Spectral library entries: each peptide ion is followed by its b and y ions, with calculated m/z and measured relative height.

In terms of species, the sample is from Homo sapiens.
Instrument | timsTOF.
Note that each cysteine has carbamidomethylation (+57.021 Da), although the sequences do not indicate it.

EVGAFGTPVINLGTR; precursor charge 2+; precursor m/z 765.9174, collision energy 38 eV
286.140  34.5 "b3"
357.177  46.0 "b4"
446.272  63.8 "y4"
504.245  36.2 "b5"
560.315  29.9 "y5"
662.314  31.0 "b7"
673.399  43.7 "y6"
772.468  44.8 "y7"
858.436  13.2 "b9"
869.520  100.0 "y8"
970.568  28.1 "y9"
1027.589  79.9 "y10"
1174.658  38.5 "y11"
1245.695  13.2 "y12"
1302.716  31.6 "y13"

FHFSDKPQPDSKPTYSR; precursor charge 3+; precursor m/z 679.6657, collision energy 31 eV
285.135  42.3 "b2"
432.203  68.6 "b3"
525.764  51.3 "y9 2+"
526.262  46.1 "y4"
600.278  47.4 "b10 2+"
623.315  56.4 "y5"
634.262  42.9 "b5"
702.367  69.9 "y12 2+"
707.841  72.4 "b12 2+"
756.367  30.8 "b13 2+"
759.881  49.4 "y13 2+"
803.397  39.1 "y14 2+"
838.442  25.6 "y7"
876.931  100.0 "y15 2+"
1050.521  42.9 "y9"
1275.633  13.5 "y11"

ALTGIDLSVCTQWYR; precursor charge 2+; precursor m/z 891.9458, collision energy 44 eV
343.198  62.4 "b4"
456.282  62.4 "b5"
524.262  36.6 "y3"
652.320  24.8 "y4"
684.393  64.4 "b7"
753.368  54.4 "y5"
771.425  67.3 "b8"
913.398  54.4 "y6"
1012.467  59.4 "y7"
1099.499  82.2 "y8"
1212.583  100.0 "y9"
1259.630  49.5 "b12"
1327.610  68.3 "y10"
1440.694  34.6 "y11"

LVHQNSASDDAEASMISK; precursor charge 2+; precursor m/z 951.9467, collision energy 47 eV
347.229  37.1 "y3"
350.219  46.1 "b3"
478.269  30.8 "y4"
478.277  52.4 "b4"
565.301  34.3 "y5"
592.320  36.4 "b5"
679.352  38.5 "b6"
750.389  54.5 "b7"
765.381  49.7 "y7"
837.421  14.0 "b8"
952.448  100.0 "b9"
1067.475  39.2 "b10"
1138.512  31.5 "b11"
1553.675  12.6 "y15"

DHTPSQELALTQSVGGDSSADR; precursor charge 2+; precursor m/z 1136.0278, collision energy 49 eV
253.093  77.7 "b2"
354.141  57.3 "b3"
448.215  49.5 "y4"
535.247  71.8 "y5"
666.284  81.5 "b6"
764.317  100.0 "y8"
908.411  35.0 "b8"
950.417  30.1 "y10"
979.448  56.3 "b9"
1179.524  11.7 "y12"

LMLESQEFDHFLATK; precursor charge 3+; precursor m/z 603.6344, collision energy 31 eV
245.132  21.4 "b2"
358.216  40.0 "b3"
416.222  50.3 "y7 2+"
554.277  34.5 "y9 2+"
579.350  40.7 "y5"
661.822  100.0 "y11 2+"
716.409  46.2 "y6"
726.344  46.2 "y12 2+"
782.886  72.4 "y13 2+"
831.436  34.5 "y7"
848.406  48.3 "y14 2+"
978.504  23.4 "y8"
1107.547  32.4 "y9"
1235.605  55.9 "y10"

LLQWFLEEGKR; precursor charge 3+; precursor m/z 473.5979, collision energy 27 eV
355.234  70.3 "b3"
366.206  85.6 "y6 2+"
439.740  72.1 "y7 2+"
489.278  27.0 "y4"
532.780  65.8 "y8 2+"
618.321  85.6 "y5"
688.382  45.0 "b5"
731.405  100.0 "y6"
878.473  89.2 "y7"
1064.552  29.7 "y8"
1192.611  9.0 "y9"

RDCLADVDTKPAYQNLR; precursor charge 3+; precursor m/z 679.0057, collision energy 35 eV
431.233  17.2 "y7 2+"
495.280  12.4 "y8 2+"
530.305  5.2 "y4"
545.250  21.3 "b4"
545.804  16.1 "y9 2+"
616.287  22.7 "b5"
636.306  20.7 "b11 2+"
652.852  20.7 "y11 2+"
693.368  40.2 "y5"
731.314  18.4 "b6"
764.405  19.5 "y6"
830.383  13.5 "b7"
861.458  100.0 "y7"
874.407  10.1 "b15 2+"
945.409  31.0 "b8"
989.553  29.3 "y8"
1046.457  31.3 "b9"
1174.552  3.4 "b10"

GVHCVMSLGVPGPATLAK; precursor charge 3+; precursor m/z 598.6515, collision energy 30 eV
377.727  3.5 "y8 2+"
432.282  20.5 "y4"
442.710  27.9 "b8 2+"
657.393  22.9 "y7"
684.296  18.6 "b6"
754.446  100.0 "y8"
910.536  47.7 "y10"
941.433  27.1 "b9"
1040.502  35.3 "b10"

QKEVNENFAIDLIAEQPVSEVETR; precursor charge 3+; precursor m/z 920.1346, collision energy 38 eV
276.167  22.4 "y2"
458.740  30.5 "y8 2+"
485.272  20.0 "b4"
495.238  43.3 "b8 2+"
504.278  19.0 "y4"
530.757  46.2 "b9 2+"
587.299  35.2 "b10 2+"
633.320  33.3 "y5"
644.812  28.1 "b11 2+"
679.352  25.7 "y12 2+"
701.354  100.0 "b12 2+"
720.352  33.8 "y6"
757.896  23.8 "b13 2+"
793.407  44.3 "y14 2+"
793.415  33.8 "b14 2+"
842.400  19.5 "b7"
857.936  37.1 "b15 2+"
916.473  59.5 "y8"
921.965  27.1 "b16 2+"
989.469  40.5 "b8"
1044.532  30.5 "y9"
1060.506  21.4 "b9"
1063.542  17.6 "b19 2+"
1173.575  36.7 "y10"
1173.590  10.9 "b10"
1177.597  22.9 "b21 2+"
1242.119  27.6 "b22 2+"
1244.612  5.2 "y11"
1357.696  4.3 "y12"
1401.701  39.0 "b12"

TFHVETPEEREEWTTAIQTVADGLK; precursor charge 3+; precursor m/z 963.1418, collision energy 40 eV
386.182  64.9 "b3"
485.251  47.9 "b4"
503.282  30.9 "y5"
614.293  46.8 "b5"
715.341  39.4 "b6"
766.901  100.0 "y14 2+"
831.457  66.0 "y8"
944.541  83.0 "y9"
1015.578  10.6 "y10"
1028.984  71.3 "b17 2+"
1087.042  73.4 "y19 2+"
1116.626  43.6 "y11"
1137.566  80.9 "y20 2+"
1202.087  87.3 "y21 2+"
1251.622  66.0 "y22 2+"

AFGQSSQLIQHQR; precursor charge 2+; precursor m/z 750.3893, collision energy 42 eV
404.193  51.7 "b4"
440.236  47.5 "y3"
568.295  100.0 "y4"
681.379  49.1 "y5"
794.463  41.5 "y6"
819.400  54.2 "b8"
922.522  34.7 "y7"
1009.554  21.2 "y8"
1096.586  49.1 "y9"